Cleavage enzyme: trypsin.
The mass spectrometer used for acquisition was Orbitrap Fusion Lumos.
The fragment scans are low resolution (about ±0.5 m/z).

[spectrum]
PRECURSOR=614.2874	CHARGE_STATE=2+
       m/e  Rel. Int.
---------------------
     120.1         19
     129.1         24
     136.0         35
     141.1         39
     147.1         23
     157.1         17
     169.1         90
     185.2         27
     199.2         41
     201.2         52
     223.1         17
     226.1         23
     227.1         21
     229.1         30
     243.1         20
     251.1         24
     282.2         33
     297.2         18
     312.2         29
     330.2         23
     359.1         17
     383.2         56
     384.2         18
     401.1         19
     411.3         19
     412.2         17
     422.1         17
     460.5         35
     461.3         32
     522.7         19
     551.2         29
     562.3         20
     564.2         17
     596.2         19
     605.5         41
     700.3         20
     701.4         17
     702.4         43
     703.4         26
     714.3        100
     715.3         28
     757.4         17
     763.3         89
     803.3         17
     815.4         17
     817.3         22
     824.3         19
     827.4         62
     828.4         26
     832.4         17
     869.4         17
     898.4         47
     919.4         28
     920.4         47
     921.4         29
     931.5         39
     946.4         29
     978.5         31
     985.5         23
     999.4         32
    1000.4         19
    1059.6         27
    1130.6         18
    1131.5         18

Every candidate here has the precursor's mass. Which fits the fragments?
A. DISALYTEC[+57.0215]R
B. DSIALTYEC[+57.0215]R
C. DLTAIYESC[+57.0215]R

C. Match counts for b and y ions: 2 for A, 0 for B and 9 for C.

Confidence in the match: 99%
Fragment assignments: 136.0 immonium Y; 157.1 y1-H2O; 201.2 a2; 229.1 b2; 312.2 b3-H2O; 330.2 b3; 383.2 b4-H2O; 384.2 b4-H2O isotope; 401.1 b4; 422.1 y3; 551.2 y4; 605.5 precursor-H2O++; 714.3 y5; 715.3 y5 isotope; 827.4 y6; 828.4 y6 isotope; 898.4 y7; 999.4 y8; 1000.4 y8 isotope